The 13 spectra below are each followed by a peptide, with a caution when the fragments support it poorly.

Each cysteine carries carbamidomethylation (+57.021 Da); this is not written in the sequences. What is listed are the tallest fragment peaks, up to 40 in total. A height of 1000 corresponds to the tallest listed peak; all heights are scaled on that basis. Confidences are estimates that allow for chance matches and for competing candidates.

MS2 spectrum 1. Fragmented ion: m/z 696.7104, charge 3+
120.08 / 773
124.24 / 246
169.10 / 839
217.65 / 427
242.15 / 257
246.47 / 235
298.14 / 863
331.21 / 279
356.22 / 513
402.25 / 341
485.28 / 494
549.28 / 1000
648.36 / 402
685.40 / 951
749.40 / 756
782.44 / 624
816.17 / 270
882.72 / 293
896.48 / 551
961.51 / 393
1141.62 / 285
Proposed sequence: IGQLELLGAPAEFTVM[Oxidation]AGVR (prob. 90%)
Matched peaks:
  120.08 Imm-F
  298.14 int(PAE)
  331.21 y3
  356.22 int(LEL)
  402.25 y4
  485.28 y5-CH4SO
  549.28 y5
  685.40 y7-CH4SO
  749.40 y7
  896.48 y8

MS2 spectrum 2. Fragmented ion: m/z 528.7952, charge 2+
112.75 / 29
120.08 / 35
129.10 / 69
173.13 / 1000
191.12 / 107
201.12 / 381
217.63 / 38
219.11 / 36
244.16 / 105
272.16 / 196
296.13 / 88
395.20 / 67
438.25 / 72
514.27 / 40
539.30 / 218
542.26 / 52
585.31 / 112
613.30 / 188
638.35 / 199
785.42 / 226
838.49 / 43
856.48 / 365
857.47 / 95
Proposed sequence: TVAFVTGHPK (prob. 99%)
Matched peaks:
  120.08 Imm-F
  129.10 y1-H2O
  173.13 a2
  191.12 int(AF-CO)
  201.12 b2
  219.11 int(AF)
  244.16 y2
  272.16 b3
  296.13 int(TGH)
  395.20 int(VTGH)
  438.25 y4
  539.30 y5
  638.35 y6
  785.42 y7
  856.48 y8

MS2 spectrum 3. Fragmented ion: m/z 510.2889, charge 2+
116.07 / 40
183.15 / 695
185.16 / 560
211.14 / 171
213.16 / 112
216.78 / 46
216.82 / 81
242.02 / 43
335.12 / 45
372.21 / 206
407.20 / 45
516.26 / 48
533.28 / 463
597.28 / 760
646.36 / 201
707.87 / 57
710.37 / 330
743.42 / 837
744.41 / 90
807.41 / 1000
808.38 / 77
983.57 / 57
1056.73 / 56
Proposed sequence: VLPIQM[Oxidation]FR (prob. 70%); another sequence or form (prob. 30%)
Matched peaks:
  183.15 int(LP-CO)
  185.16 a2
  211.14 int(LP)
  213.16 b2
  533.28 y4-CH4SO
  597.28 y4
  710.37 y5
  743.42 y6-CH4SO
  807.41 y6

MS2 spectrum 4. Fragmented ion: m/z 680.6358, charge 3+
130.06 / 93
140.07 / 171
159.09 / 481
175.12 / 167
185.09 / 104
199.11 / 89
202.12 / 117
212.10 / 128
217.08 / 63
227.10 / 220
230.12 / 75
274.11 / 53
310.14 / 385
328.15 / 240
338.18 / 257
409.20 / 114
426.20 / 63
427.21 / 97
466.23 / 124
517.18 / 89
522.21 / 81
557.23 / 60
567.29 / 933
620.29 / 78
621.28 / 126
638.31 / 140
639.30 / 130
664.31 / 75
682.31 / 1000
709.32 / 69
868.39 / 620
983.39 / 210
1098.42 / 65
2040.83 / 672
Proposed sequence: QTPETVATDNDWDTQYR (prob. 90%)
Matched peaks:
  159.09 Imm-W
  175.12 y1
  199.11 int(TP)
  202.12 a2
  212.10 b2-H2O
  217.08 int(TD)
  227.10 int(PE)
  230.12 b2
  310.14 b3-NH3
  338.18 y2
  567.29 y4
  638.31 b6-H2O
  639.30 b6-NH3
  664.31 y5-H2O
  682.31 y5
  868.39 y6

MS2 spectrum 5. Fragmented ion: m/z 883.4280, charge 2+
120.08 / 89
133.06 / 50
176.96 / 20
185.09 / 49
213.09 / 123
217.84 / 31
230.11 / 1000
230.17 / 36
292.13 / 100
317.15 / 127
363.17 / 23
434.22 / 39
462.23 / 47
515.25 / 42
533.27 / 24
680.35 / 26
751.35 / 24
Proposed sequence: SGFVAAFAQTNAGNLSPN (prob. 90%)
Matched peaks:
  120.08 Imm-F
  133.06 y1
  185.09 int(SP)
  213.09 y2-NH3
  230.11 y2
  292.13 b3
  317.15 y3
  462.23 b5
  515.25 b6-H2O
  533.27 b6
  680.35 b7

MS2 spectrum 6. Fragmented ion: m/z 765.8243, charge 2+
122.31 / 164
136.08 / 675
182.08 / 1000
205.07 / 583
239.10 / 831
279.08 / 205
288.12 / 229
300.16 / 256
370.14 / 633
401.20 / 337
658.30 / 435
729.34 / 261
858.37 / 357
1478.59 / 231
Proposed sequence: ADITGEAAEVGM[Oxidation]MGY (prob. 85%); ADITGEAAEVGMM[Oxidation]GY (prob. 10%)
Same sequence; the site is what is uncertain.
Matched peaks for the leading candidate:
  136.08 Imm-Y
  182.08 y1
  205.07 int(GM[Oxidation])
  239.10 y2
  279.08 int(M[Oxidation]M)
  288.12 int(TGE)
  300.16 b3
  370.14 y3
  401.20 b4
  658.30 b7
  729.34 b8
  858.37 b9

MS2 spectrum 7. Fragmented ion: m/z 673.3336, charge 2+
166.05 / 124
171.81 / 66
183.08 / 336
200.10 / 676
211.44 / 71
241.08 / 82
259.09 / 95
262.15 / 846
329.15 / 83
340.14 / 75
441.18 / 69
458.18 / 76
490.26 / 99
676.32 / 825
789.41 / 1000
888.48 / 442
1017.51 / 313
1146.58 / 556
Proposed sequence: AQEEVLGELDSR (prob. 99%)
Matched peaks:
  183.08 b2-NH3
  200.10 b2
  259.09 int(EE)
  262.15 y2
  329.15 b3
  490.26 y4
  676.32 y6
  789.41 y7
  888.48 y8
  1017.51 y9
  1146.58 y10

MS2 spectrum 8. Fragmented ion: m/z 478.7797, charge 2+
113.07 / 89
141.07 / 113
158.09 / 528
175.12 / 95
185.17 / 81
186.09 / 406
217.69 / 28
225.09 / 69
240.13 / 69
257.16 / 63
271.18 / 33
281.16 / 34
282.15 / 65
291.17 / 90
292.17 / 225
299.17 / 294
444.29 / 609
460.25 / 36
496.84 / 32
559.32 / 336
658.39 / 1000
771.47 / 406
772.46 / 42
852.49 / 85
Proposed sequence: NAIVDGIVR (prob. 99%)
Matched peaks:
  158.09 a2
  175.12 y1
  186.09 b2
  257.16 y2-NH3
  271.18 a3
  282.15 b3-NH3
  299.17 b3
  444.29 y4
  559.32 y5
  658.39 y6
  771.47 y7

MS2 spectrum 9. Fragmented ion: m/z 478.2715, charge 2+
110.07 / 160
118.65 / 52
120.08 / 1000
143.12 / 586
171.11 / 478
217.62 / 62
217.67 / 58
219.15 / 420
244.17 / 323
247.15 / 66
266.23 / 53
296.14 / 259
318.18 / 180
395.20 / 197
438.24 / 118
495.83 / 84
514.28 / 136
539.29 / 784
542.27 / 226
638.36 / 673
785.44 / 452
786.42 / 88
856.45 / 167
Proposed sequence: VAFVTGHPK (prob. 99%)
Matched peaks:
  110.07 Imm-H
  120.08 Imm-F
  143.12 a2
  171.11 b2
  244.17 y2
  296.14 int(TGH)
  318.18 b3
  395.20 int(VTGH)
  438.24 y4
  539.29 y5
  638.36 y6
  785.44 y7

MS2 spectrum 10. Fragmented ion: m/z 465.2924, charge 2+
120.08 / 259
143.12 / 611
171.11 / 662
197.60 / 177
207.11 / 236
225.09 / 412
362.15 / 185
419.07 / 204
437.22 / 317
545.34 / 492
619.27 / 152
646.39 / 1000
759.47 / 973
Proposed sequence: no peptide assigned

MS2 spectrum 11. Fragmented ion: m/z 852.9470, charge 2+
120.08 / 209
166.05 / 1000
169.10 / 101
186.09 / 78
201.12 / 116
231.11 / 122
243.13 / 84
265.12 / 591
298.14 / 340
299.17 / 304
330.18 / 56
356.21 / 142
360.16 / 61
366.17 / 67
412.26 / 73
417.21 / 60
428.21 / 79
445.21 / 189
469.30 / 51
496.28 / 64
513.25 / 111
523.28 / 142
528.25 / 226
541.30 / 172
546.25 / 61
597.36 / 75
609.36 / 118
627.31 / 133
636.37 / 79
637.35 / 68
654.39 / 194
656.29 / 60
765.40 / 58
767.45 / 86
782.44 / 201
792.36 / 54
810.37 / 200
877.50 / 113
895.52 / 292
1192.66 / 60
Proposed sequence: IGQLELLGAPAEFTVM[Oxidation] (prob. 99%)
Matched peaks:
  120.08 Imm-F
  166.05 y1
  169.10 int(AP)
  186.09 int(GQ)
  201.12 y2-CH4SO
  243.13 int(LE)
  265.12 y2
  298.14 int(PAE)
  299.17 b3
  366.17 y3
  412.26 b4
  428.21 int(GQLE)
  445.21 int(PAEF)
  541.30 b5
  636.37 b6-H2O
  637.35 b6-NH3
  654.39 b6
  792.36 y7-H2O
  810.37 y7
  895.52 b9
  1192.66 b12

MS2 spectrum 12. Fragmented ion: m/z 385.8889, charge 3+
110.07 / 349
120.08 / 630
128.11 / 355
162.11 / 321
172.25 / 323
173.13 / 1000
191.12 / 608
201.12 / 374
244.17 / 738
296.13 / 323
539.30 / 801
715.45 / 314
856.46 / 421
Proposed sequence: VTVAFVTGHPK (prob. 85%); another sequence or form (prob. 15%)
Matched peaks:
  110.07 Imm-H
  120.08 Imm-F
  173.13 a2
  201.12 b2
  244.17 y2
  539.30 y5
  856.46 y8

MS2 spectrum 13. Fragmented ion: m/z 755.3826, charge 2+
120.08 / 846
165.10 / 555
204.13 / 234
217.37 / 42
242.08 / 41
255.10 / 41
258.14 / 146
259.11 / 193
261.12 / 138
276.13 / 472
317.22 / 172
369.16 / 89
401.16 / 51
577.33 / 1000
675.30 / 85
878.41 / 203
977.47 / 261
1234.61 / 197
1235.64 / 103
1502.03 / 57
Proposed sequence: FQTGVVADDPYIGK (prob. 90%)
Matched peaks:
  120.08 Imm-F
  204.13 y2
  258.14 int(TGV)
  259.11 b2-NH3
  261.12 int(PY)
  276.13 b2
  317.22 y3
  401.16 int(VADD)
  577.33 y5
  878.41 y8

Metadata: Biological source: Pseudomonas aeruginosa PAO1. Experimental condition: strain: PAO1. The digesting enzyme was trypsin.